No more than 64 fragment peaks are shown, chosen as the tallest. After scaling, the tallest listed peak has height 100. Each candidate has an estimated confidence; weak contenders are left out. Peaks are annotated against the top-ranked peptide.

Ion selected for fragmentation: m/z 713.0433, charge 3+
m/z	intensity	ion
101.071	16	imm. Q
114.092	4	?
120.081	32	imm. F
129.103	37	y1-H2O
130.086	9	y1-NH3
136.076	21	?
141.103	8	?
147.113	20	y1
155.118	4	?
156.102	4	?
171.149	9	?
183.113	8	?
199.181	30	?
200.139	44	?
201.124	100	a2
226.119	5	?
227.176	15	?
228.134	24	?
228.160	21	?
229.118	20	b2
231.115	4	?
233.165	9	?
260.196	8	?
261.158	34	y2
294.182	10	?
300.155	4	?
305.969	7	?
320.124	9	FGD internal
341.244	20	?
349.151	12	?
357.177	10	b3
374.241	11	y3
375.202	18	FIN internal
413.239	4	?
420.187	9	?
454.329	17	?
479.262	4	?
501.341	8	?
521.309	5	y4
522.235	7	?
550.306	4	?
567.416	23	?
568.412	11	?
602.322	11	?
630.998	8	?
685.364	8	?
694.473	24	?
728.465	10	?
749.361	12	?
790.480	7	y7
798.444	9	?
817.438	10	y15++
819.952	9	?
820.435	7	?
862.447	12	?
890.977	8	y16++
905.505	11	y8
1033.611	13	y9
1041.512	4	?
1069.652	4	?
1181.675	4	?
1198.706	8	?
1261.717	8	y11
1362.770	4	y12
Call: DIQFGDVTEVKDGVLFINK
ID confidence: confident
Calculated mass: 2136.1103 Da
Precursor mass error: -1.0 ppm
Bonds covered: 12 of 18
From protein: Glycine reductase complex component B subunits alpha and beta (Selenoprotein PB alpha/beta) (grdE, Q185M5)
Protein positions: 12-30
Taxon: Clostridioides difficile

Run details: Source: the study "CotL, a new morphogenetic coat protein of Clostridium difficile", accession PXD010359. The sample was taken from Clostridioides difficile 630. Conditions of this sample: strain: 630; material: spores; extract: total spore proteins, urea 8 M. The sample was digested using trypsin. Instrument: Q Exactive HF; fragmentation: HCD.